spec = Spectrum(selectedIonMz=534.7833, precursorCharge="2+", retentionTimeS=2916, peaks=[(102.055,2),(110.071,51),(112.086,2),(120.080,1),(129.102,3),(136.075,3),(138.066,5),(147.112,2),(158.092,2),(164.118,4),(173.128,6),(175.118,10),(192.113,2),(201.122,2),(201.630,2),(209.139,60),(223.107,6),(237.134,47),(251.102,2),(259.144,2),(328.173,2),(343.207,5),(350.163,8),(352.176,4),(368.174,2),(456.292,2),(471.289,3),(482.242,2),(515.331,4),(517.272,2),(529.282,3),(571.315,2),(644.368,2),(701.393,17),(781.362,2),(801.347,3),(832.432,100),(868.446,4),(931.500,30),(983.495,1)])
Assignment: HVMGEVAGIR
Confidence: 0.99
Lower-ranked matches: n/a
Modified residues: none; Precursor mass error: -2.4 ppm; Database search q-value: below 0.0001; Measured neutral mass: 1067.552 Da; Order taken from the database: V6-G8
Assignments:
175.118	y1 +R
515.331	y5
644.368	y6 +E
701.393	y7 +G
832.432	y8 +M
931.500	y9 +V
237.134	b2 +HV
368.174	b3 +M
781.362	b8
158.092	y1-NH3
350.163	b3-H2O
209.139	a2
102.055	Imm-E
110.071	Imm-H
112.086	Imm-R-NH3

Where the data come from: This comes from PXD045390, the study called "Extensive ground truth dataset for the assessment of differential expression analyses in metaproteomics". The protein sample was treated with trypsin for digestion. The fragmentation method was HCD, and the measurements were made on Orbitrap Exploris 480.